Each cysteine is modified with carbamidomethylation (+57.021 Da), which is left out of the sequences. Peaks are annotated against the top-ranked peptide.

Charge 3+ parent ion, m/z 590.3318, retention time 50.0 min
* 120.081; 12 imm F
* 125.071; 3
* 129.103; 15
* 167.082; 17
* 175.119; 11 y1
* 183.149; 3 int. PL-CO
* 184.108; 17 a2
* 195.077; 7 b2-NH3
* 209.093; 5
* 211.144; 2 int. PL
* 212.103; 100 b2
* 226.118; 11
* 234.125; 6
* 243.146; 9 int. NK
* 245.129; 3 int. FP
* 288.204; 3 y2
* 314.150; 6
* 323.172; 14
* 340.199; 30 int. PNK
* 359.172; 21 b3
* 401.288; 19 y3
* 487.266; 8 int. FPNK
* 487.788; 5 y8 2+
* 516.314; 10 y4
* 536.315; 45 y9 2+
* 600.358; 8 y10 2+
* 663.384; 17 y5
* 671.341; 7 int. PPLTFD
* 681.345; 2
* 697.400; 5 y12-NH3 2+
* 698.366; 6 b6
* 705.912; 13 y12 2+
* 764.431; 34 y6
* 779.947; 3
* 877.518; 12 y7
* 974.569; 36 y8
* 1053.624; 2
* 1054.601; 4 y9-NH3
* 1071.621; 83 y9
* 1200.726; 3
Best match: PNFPNKPPLTFDIIR
Match confidence: 0.99
PTMs: none
Chemical formula: C84H129N21O21
Theoretical neutral mass: 1767.9672 Da
Error: +3.6 ppm
Explained intensity: 86%
Bonds covered: 12 of 14
Protein match: Protein polybromo-1 (PBRM1, Q86U86)
Residues: 812-826
Taxon: Homo sapiens
Measured neutral mass: 1767.974 Da
Order not fixed by the main ion series: P1-N2, P4-N5

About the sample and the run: The specimen is from Homo sapiens. The fragmentation method was HCD.